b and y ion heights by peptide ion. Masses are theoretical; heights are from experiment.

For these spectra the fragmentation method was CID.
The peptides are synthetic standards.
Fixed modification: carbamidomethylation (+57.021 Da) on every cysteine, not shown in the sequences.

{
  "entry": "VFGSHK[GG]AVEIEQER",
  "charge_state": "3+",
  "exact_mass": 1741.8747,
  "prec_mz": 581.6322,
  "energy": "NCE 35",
  "peaks": [[175.119,2,"y1"],[216.614,2,"y3^2+"],[247.144,14,"b2"],[304.166,7,"b3"],[337.677,5,"y5^2+"],[385.701,2,"b6^2+"],[391.198,1,"b4"],[402.198,2,"y6^2+"],[421.219,16,"b7^2+"],[432.220,23,"y3"],[451.733,6,"y7^2+"],[470.754,35,"b8^2+"],[487.251,5,"y8^2+"],[528.257,4,"b5"],[535.275,56,"b9^2+"],[561.263,61,"y4"],[591.817,18,"b10^2+"],[608.320,4,"y9^2+"],[656.338,12,"b11^2+"],[674.347,43,"y5"],[676.849,10,"y10^2+"],[720.365,13,"y11^2+"],[748.876,100,"y12^2+"],[770.394,3,"b6"],[784.889,13,"b13^2+"],[803.389,41,"y6"],[822.410,33,"y13^2+"],[841.432,10,"b7"],[902.458,11,"y7"],[940.500,8,"b8"],[973.495,3,"y8"],[1069.542,4,"b9"]]
}

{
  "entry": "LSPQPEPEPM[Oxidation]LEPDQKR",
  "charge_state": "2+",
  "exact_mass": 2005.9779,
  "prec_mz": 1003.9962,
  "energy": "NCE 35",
  "peaks": [[426.235,2,"b4"],[431.272,11,"y3"],[565.287,3,"y9^2+"],[643.352,21,"y5"],[652.330,4,"b6"],[678.335,14,"y11^2+"],[772.395,5,"y6"],[791.383,42,"y13^2+"],[878.425,10,"b8"],[885.479,3,"y7"],[903.938,100,"y15^2+"],[947.454,6,"y16^2+"],[1122.514,1,"b10"],[1129.567,24,"y9"],[1235.598,2,"b11"],[1355.662,30,"y11"],[1364.640,8,"b12"],[1484.705,1,"y12"],[1576.720,5,"b14"],[1581.758,23,"y13"],[1832.874,2,"b16"]]
}

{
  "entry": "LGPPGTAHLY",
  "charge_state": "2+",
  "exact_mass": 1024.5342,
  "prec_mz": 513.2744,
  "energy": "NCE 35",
  "peaks": [[182.081,2,"y1"],[295.165,1,"y2"],[422.737,2,"b9^2+"],[428.222,100,"y8^2+"],[456.732,4,"y9^2+"],[661.330,1,"y6"],[758.383,6,"y7"],[844.468,1,"b9"],[855.436,2,"y8"],[912.457,1,"y9"]]
}

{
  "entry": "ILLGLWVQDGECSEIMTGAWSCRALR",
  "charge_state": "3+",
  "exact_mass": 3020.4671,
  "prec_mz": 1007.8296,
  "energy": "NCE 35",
  "peaks": [[397.281,6,"b4"],[510.365,7,"b5"],[538.775,3,"y9^2+"],[589.298,3,"y10^2+"],[654.819,2,"y11^2+"],[696.444,10,"b6"],[711.361,2,"y12^2+"],[775.882,2,"y13^2+"],[795.513,8,"b7"],[819.398,3,"y14^2+"],[899.413,8,"y15^2+"],[923.571,5,"b8"],[963.935,7,"y16^2+"],[992.445,30,"y17^2+"],[1038.598,2,"b9"],[1049.959,39,"y18^2+"],[1095.620,1,"b10"],[1113.988,65,"y19^2+"],[1163.522,81,"y20^2+"],[1224.662,2,"b11"],[1256.562,100,"y21^2+"],[1313.104,14,"y22^2+"],[1341.615,30,"y23^2+"],[1384.693,1,"b12"],[1398.157,20,"y24^2+"],[1424.185,1,"b25^2+"]]
}

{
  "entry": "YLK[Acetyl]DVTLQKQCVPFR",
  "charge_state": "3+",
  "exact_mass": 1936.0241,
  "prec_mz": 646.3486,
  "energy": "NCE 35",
  "peaks": [[277.155,7,"b2"],[403.703,2,"y6^2+"],[419.240,9,"y3"],[447.260,15,"b3"],[467.750,5,"y7^2+"],[518.309,4,"y4"],[531.779,4,"y8^2+"],[562.287,4,"b4"],[588.321,5,"y9^2+"],[630.353,5,"b10^2+"],[638.845,15,"y10^2+"],[661.356,3,"b5"],[678.339,6,"y5"],[688.379,11,"y11^2+"],[710.369,2,"b11^2+"],[745.893,56,"y12^2+"],[759.903,3,"b12^2+"],[762.403,1,"b6"],[806.398,9,"y6"],[808.429,1,"b13^2+"],[830.946,100,"y13^2+"],[875.487,1,"b7"],[887.488,8,"y14^2+"],[934.493,2,"y7"],[1003.546,3,"b8"],[1131.641,1,"b9"]]
}